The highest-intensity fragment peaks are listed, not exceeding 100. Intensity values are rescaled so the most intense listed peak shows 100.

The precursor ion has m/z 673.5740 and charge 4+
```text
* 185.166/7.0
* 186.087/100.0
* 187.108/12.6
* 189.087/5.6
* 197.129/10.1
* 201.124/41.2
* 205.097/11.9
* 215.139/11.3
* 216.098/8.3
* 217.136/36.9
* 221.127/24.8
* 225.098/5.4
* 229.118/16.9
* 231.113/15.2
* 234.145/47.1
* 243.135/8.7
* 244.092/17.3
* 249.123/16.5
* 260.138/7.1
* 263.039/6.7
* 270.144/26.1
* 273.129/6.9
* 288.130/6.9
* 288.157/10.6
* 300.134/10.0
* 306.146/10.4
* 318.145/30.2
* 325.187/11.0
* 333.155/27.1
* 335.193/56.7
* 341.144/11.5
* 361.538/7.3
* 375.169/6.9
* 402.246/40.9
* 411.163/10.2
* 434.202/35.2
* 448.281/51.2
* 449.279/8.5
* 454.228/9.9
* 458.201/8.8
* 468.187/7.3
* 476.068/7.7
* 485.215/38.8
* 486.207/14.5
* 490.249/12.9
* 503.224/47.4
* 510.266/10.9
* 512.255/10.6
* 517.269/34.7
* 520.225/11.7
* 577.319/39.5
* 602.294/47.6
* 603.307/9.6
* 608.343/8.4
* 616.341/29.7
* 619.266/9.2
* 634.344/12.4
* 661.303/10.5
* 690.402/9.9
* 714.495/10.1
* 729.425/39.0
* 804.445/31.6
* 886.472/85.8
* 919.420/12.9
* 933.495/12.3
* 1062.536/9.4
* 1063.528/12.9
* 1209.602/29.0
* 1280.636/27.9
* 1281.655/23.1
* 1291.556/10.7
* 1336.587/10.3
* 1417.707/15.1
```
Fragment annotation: b2 = 186.087, y3 = 335.193, y4 = 448.281, b6-H2O = 602.294, b5-H2O = 503.224, y2 = 234.145, y5 = 577.319, internal HAFE = 485.215, b4 = 434.202, y7 = 804.445, internal SVM = 318.145, y10 = 1209.602, y11 = 1280.636, b3 = 333.155, internal TSV-H2O = 270.144, y11 M+1 = 1281.655, y12 = 1417.707, y8 = 933.495, internal TSV = 288.157, internal GFT = 306.146, internal DASH = 411.163, internal SVM-H2O = 300.134, y6 = 690.402, b6-H2O M+1 = 603.307, y9 = 1062.536, y4 M+1 = 449.279, internal GFT-H2O = 288.130
Call: [+57.0215]-AGFTSVMIDASHHAFEENLELTSK, more likely than not, 75%

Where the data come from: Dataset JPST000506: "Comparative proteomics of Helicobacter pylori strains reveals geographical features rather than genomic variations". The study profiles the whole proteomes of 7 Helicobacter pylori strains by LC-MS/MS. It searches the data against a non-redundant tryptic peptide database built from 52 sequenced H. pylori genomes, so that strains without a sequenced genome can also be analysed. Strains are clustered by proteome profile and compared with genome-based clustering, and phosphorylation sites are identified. Sample conditions: organism: Helicobacter pylori. Proteolysis: trypsin.